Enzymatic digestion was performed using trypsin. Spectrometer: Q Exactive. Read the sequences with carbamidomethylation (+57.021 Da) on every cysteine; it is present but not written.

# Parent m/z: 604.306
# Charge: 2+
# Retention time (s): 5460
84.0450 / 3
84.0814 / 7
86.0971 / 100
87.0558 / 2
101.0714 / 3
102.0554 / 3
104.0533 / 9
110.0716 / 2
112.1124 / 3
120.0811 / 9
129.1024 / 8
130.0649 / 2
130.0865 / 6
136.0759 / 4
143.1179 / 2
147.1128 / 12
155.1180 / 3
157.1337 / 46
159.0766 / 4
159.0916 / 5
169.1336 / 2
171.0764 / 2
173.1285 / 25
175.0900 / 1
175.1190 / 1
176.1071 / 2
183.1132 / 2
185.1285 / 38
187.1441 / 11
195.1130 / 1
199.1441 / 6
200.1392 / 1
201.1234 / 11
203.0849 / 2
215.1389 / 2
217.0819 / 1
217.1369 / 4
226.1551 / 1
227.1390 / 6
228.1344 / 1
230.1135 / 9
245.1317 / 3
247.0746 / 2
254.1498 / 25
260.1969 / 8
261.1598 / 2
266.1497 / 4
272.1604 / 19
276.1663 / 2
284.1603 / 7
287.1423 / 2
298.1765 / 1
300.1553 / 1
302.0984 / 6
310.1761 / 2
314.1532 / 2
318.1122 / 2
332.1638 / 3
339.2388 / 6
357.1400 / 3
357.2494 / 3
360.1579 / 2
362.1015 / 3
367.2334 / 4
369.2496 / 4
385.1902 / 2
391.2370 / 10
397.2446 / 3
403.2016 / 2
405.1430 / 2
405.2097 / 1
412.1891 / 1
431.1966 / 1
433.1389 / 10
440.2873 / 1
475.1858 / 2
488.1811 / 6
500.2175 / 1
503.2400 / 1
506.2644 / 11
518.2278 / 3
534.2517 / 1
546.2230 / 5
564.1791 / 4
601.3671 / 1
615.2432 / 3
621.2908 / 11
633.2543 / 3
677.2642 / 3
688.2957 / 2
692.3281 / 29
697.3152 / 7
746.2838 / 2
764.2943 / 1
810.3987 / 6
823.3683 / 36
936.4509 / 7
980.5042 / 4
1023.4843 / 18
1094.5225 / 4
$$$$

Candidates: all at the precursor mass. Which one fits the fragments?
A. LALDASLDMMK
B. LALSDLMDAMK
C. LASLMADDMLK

C
The matched b and y ions number 4 for A, 6 for B and 13 for C.

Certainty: near certain
Interpreted peaks:
- 84.0814: imm. K-NH3
- 86.0971: imm. L/I
- 104.0533: imm. M
- 129.1024: y1-H2O+
- 130.0865: y1-NH3+
- 147.1128: y1+
- 157.1337: a2+
- 159.0766: int. AS
- 173.1285: int. SL-CO
- 175.0900: int. MA-CO
- 183.1132: int. SL-H2O
- 185.1285: b2+
- 201.1234: int. SL
- 203.0849: int. MA
- 217.1369: int. LM-CO
- 245.1317: int. LM
- 247.0746: int. DM
- 254.1498: b3-H2O+
- 260.1969: y2+
- 272.1604: b3+
- 302.0984: int. ADD
- 314.1532: int. SLM-H2O
- 318.1122: int. MAD
- 332.1638: int. SLM
- 360.1579: int. DML
- 362.1015: int. DDM
- 367.2334: b4-H2O+
- 391.2370: y3+
- 403.2016: int. ASLM
- 412.1891: y7++
- 431.1966: int. LMAD
- 433.1389: int. MADD
- 475.1858: int. DDML
- 503.2400: y9-H2O++
- 506.2644: y4+
- 621.2908: y5+
- 692.3281: y6+
- 823.3683: y7+
- 936.4509: y8+
- 1023.4843: y9+
- 1094.5225: y10+